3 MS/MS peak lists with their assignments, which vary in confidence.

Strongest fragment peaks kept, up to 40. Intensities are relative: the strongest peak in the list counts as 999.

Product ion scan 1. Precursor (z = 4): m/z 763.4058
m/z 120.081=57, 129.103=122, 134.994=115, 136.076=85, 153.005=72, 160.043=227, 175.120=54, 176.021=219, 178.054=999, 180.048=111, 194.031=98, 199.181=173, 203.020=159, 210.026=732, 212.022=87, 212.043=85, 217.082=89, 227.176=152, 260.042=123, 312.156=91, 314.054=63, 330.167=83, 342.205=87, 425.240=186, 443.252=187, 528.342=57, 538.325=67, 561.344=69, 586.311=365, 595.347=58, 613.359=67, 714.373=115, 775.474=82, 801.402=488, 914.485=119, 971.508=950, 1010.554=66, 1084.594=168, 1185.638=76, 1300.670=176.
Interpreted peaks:
561.34  y_5
775.47  y_7
1010.55  b_9
129.10  y_1-H2O
120.08  imm F
136.08  imm Y
First choice: [+42.0106]-AC[+57.0215]ARPLISVYSEKGESSGKNVTLPAVFK
Confidence: possible

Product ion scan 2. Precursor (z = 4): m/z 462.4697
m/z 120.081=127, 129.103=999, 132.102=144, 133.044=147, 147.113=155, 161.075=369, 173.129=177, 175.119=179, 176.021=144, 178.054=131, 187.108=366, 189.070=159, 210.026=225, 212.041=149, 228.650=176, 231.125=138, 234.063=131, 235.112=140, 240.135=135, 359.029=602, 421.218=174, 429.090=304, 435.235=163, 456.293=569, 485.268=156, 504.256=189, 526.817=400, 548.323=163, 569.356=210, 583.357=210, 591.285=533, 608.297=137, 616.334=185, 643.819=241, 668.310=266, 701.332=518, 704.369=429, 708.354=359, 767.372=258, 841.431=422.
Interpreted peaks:
175.12  y_1
504.26  y_4
591.29  y_5
704.37  y_6
841.43  y_7
421.22  y_7^2
485.27  y_8^2
608.30  y_10^2
643.82  y_11^2
701.33  y_12^2
189.07  b_2
161.08  a_2
First choice: GMGSLDAMDKHLSSQNR
Confidence: confident

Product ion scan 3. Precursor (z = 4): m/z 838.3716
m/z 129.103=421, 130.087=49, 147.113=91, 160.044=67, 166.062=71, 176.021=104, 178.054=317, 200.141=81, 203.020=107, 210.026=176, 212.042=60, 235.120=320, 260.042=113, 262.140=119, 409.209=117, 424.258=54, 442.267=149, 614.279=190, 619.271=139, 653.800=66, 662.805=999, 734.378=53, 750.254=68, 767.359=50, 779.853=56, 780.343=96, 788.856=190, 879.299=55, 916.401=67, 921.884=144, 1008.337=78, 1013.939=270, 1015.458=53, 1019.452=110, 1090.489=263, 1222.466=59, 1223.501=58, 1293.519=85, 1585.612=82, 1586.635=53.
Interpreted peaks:
147.11  y_1
262.14  y_2
409.21  y_3
1019.45  y_8
1090.49  y_9
614.28  y_10^2
662.81  y_11^2
442.27  b_4
734.38  b_6
1013.94  b_17^2
129.10  y_1-H2O
130.09  y_1-NH3
653.80  y_11-H2O^2
424.26  b_4-H2O
200.14  int AK
235.12  int PH
First choice: LAKEYEATLEEC[+57.0215]C[+57.0215]AKDDPHAC[+57.0215]YSTVFDK
Confidence: probable

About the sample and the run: The sample originates from Homo sapiens. Sample details: material: conditioned medium; extract: GFP-trap immunoprecipitation after DTBP cross-linking. Cleaved with trypsin. Instrument: Q Exactive HF (fragmentation by HCD).